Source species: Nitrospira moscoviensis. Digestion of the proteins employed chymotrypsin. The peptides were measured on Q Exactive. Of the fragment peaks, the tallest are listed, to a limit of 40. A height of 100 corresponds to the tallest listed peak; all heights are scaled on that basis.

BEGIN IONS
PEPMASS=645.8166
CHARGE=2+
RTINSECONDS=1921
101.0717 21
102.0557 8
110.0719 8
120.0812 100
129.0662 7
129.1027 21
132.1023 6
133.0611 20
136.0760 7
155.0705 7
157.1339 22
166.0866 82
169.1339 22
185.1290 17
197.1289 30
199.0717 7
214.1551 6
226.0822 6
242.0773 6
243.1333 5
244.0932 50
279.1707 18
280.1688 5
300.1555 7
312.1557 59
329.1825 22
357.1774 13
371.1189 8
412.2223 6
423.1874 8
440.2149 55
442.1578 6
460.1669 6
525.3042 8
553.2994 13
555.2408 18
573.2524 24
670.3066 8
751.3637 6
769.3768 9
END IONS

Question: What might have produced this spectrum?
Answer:
* LADGSEPVDQIF [0.99]

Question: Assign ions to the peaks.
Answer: 101.0717 is imm(Q), 102.0557 is imm(E), 120.0812 is imm(F), 157.1339 is a(2), 166.0866 is y(1), 169.1339 is int PV-CO, 185.1290 is b(2), 197.1289 is int PV, 244.0932 is int DQ, 279.1707 is y(2), 300.1555 is b(3), 312.1557 is int PVD, 329.1825 is a(4), 357.1774 is b(4), 440.2149 is int PVDQ, 553.2994 is int PVDQI, 555.2408 is b(6)-H2O, 573.2524 is b(6), 670.3066 is b(7), 751.3637 is b(8)-H2O, 769.3768 is b(8)